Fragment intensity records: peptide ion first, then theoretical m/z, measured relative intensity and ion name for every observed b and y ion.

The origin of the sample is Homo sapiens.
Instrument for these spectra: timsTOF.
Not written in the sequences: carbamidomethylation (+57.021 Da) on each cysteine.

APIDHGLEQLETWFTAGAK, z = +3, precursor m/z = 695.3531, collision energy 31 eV
652.828/1000 = b12²⁺
441.229/874 = y8²⁺
958.481/705 = y17²⁺
481.241/583 = b9²⁺
602.304/557 = b11²⁺
534.267/518 = b5
594.325/500 = y6
537.783/496 = b10²⁺
1010.494/491 = y9
1007.007/469 = y18²⁺
901.939/461 = y16²⁺
447.256/413 = y5
704.373/409 = b7
562.293/396 = y10²⁺
346.208/352 = y4
881.452/352 = y8
1123.578/344 = y10
397.208/313 = b4
833.415/304 = b8
275.171/278 = y3
780.404/226 = y7
1304.648/191 = b12
1074.558/178 = b10
961.474/143 = b9
1203.600/117 = b11

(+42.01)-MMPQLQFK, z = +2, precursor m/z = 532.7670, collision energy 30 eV
760.435/1000 = y6
535.324/190 = y4
663.382/144 = y5
422.240/90 = y3
891.476/74 = y7
643.294/73 = b5
530.210/71 = b4
305.099/67 = b2
294.181/54 = y2

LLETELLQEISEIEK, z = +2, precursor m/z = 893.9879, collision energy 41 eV
847.441/1000 = y7
586.308/684 = b5
276.155/648 = y2
975.499/640 = y8
457.266/584 = b4
389.239/500 = y3
940.535/440 = b8
1088.583/432 = y9
1431.758/392 = y12
227.175/360 = b2
356.218/360 = b3
605.314/360 = y5
518.282/328 = y4
1201.667/320 = y10
1182.662/268 = b10
812.476/240 = b7
699.392/232 = b6
718.398/224 = y6
1069.578/200 = b9
1330.710/164 = y11
1560.800/152 = y13
1398.736/124 = b12